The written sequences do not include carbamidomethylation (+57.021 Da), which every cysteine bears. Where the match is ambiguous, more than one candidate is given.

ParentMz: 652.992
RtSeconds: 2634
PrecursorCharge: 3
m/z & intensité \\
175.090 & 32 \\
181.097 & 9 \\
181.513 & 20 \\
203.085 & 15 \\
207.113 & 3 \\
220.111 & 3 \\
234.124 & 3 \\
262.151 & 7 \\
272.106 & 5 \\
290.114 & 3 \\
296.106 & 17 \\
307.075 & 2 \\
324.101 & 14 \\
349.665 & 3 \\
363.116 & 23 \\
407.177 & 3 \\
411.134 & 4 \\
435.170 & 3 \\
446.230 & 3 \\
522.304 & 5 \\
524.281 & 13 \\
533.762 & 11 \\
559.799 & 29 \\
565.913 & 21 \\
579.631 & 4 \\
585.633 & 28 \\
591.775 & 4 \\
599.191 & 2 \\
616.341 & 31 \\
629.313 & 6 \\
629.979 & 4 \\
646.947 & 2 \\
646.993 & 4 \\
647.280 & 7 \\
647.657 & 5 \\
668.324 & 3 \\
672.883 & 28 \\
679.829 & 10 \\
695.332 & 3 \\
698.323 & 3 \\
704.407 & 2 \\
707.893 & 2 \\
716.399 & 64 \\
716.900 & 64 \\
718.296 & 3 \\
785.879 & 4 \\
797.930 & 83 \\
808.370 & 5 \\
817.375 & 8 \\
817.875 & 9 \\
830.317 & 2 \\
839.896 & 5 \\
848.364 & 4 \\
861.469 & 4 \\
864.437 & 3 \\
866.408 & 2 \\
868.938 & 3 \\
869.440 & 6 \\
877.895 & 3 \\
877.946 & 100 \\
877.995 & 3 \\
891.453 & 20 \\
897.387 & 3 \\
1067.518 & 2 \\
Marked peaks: 695.332 (y(7)), 891.453 (y(9) +PV), 446.230 (y(9)^2), 524.281 (y(10)^2 +R), 559.799 (y(11)^2 +A), 616.341 (y(12)^2 +L), 672.883 (y(13)^2 +L), 716.399 (y(14)^2 +S), 797.930 (y(15)^2 +Y), 877.946 (y(16)^2 +C), 585.633 (y(16)^3), 629.313 (y(17)^3 +M), 203.085 (b(2) +AM), 363.116 (b(3) +C), 533.762 (b(9)^2), 868.938 (y(16)-H2O^2), 869.440 (y(16)-NH3^2), 175.090 (a(2)), 646.993 (parent-H2O^3), 296.106 (CY-CO internal), 324.101 (CY internal), 411.134 (CYS internal), 716.900 (y(14)^2 iso1)
Plausible peptides:
#1 AMCYSLLARPVSSSSATR (99%)
Modified residues: only the fixed ones
Formula: C81H137N25O27S2
Theoretical neutral mass: 1955.9557 Da
Share of listed intensity explained: 75%
Protein match: Central apparatus associated protein C1a-86 (CHLRE_02g112100v5, Q45QX3)
Protein positions: 548-565
Species: Chlamydomonas reinhardtii
Observed mass: 1955.954 Da
Order not shown by the fragments: P10-V11, S12-R18

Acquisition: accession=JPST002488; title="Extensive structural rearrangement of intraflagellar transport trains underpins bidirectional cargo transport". The sample derives from Chlamydomonas reinhardtii. Experimental condition: strain: CC-4422 (dhc1b-3, mt+); genotype: dhc1b-3 temperature-sensitive dynein-2 heavy chain mutant; material: cilia; treatment: 34 °C for 10 hours, in situ DSSO cross-linking; medium: Tris-acetate-phosphate (TAP); extract: DSSO cross-linked peptides, size exclusion chromatography fraction; fraction: SEC B12. Proteolysis was carried out with trypsin. The instrument in this experiment was Orbitrap Eclipse.